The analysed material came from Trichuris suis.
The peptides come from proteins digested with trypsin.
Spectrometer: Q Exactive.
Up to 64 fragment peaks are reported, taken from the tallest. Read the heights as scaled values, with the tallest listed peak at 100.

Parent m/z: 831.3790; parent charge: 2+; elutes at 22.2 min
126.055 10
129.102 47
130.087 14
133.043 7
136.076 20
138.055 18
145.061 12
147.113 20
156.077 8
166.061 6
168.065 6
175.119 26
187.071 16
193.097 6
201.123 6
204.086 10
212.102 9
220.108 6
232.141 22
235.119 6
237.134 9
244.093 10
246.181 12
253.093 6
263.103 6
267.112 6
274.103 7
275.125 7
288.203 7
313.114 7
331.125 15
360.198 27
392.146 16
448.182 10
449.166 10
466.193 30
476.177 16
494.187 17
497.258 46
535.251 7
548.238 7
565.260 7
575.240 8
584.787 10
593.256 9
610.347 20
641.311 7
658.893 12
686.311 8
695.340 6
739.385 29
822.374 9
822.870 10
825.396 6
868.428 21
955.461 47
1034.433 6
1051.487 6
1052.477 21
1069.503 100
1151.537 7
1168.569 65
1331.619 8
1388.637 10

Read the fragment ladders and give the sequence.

Neutral mass 1660.743 Da (precursor m/z 831.3790, 2+).

With water plus a proton (19.018) as the starting point, the y ladder from the C-terminus reads:
y1 175.119: +156.101 = R
y2 232.141: +57.022 = G
y3 360.198: +128.057 = Q
y4 497.258: +137.060 = H
y5 610.347: +113.089 = L/I
y6 739.385: +129.038 = E
y7 868.428: +129.043 = E
y8 955.461: +87.033 = S
y9 1069.503: +114.042 = N
y10 1168.569: +99.066 = V
Last y ion to whole peptide (MH+): 493.18 = an open gap

Reading the b ions from the N-terminus, with a proton (1.007) as the start:
b2 145.061: +144.054 = a gap that could be G + S
b3 274.103: +129.042 = E
b4 331.125: +57.022 = G
b5 494.187: +163.062 = Y
b6 593.256: +99.069 = V

What the steps support is <gap 144.054>EGYVNSEELHQGR; they leave the rest open. L = Leu or Ile.

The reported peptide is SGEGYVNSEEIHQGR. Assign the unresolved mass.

SG weighs 144.053, for the gap of 144.054.
Its calculated mass is 1660.744 Da, and the precursor gives 1660.743.

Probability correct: 99%
Fragment assignments:
- y9, 1069.50
- y10, 1168.57
- y8, 955.46
- y4, 497.26
- a5, 466.19
- y6, 739.39
- y3, 360.20
- y1, 175.12
- y2, 232.14
- y9-NH3, 1052.48
- y7, 868.43
- y5, 610.35
- Y immonium, 136.08
- b5, 494.19
- b5-H2O, 476.18
- internal GE, 187.07
- b4, 331.13
- b2, 145.06
- internal GEG, 244.09
- parent-NH3++, 822.87
- y10++, 584.79
- b6, 593.26
- parent-H2O++, 822.37
- b6-H2O, 575.24
- y12-NH3++, 686.31
- y10-NH3, 1151.54
- a6, 565.26
- b4-H2O, 313.11
- b3, 274.10
- y9++, 535.25
- y9-H2O, 1051.49